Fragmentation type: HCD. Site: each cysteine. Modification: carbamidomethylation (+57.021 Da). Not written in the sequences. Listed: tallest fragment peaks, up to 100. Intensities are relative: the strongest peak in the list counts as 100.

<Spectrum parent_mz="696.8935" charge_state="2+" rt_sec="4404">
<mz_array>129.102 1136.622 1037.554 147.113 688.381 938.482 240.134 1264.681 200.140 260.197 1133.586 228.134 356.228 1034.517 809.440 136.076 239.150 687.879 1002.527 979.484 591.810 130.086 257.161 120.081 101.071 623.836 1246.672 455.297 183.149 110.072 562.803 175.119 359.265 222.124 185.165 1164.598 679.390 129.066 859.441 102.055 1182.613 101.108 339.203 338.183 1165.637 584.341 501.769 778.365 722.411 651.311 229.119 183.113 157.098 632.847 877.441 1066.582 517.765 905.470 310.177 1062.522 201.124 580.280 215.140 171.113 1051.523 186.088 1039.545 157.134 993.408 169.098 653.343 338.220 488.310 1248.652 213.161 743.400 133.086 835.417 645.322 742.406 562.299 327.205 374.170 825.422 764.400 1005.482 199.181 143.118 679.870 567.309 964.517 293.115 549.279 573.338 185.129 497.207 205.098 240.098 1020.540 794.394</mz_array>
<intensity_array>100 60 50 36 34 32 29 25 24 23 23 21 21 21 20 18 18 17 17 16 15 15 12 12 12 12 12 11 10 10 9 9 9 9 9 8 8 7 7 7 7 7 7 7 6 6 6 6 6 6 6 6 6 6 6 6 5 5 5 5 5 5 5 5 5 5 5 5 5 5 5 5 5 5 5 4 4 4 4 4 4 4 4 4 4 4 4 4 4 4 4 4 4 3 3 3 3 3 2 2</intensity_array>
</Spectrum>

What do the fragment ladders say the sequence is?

A neutral mass of 1391.772 Da follows from the precursor at m/z 696.8935 with charge 2+.

The y series is read from the C-terminus and starts from water plus a proton (19.018):
y1 147.113: +128.095 = K
y2 260.197: +113.084 = L/I
y3 359.265: +99.068 = V
y4 488.310: +129.045 = E
y6 722.411: +234.101 = possibly A + Y, or F + S, or H + P
y7 809.440: +87.029 = S
y8 938.482: +129.042 = E
y9 1037.554: +99.072 = V
y10 1136.622: +99.068 = V
y11 1264.681: +128.059 = Q
Final y -> MH+: 128.10 = K

Series: b; read from: N-terminus; start: a proton (1.007):
b2 257.161: +256.154 = possibly K + Q
b3 356.228: +99.067 = V
b4 455.297: +99.069 = V
b5 584.341: +129.044 = E
b7 742.406: +158.065 = possibly A + S, or G + T
b8 905.470: +163.064 = Y
b9 1034.517: +129.047 = E
b10 1133.586: +99.069 = V
b11 1246.672: +113.086 = L/I
Remaining mass between the last b ion and MH+ - H2O: 128.10 = K

From b 742.406, y 722.411 and the neutral mass: 71.03 = A

KQVVESAYEVIK, calculated mass 1391.766 Da, is the peptide that was matched. These steps cannot tell L from I.

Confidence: 99%
Marked peaks: y(1) 147.113; y(2) 260.197; y(3) 359.265; y(4) 488.310; y(6) 722.411; y(7) 809.440; y(8) 938.482; y(9) 1037.554; y(10) 1136.622; y(11) 1264.681; y(11)^2 632.847; b(2) 257.161; b(3) 356.228; b(4) 455.297; b(5) 584.341; b(7) 742.406; b(8) 905.470; b(9) 1034.517; b(9)^2 517.765; b(10) 1133.586; b(11) 1246.672; b(11)^2 623.836; y(1)-H2O 129.102; y(1)-NH3 130.086; b(2)-H2O 239.150; b(2)-NH3 240.134; b(3)-H2O 338.220; b(3)-NH3 339.203; b(5)-NH3 567.309; a(1) 101.108; parent-H2O^2 687.879; parent-NH3^2 688.381; VI-CO internal 185.165; QV-CO internal 200.140; VE-CO internal 201.124; VI internal 213.161; QV internal 228.134; VE internal 229.119; YE internal 293.115; QVV internal 327.205; imm. Q 101.071; imm. E 102.055; imm. Y 136.076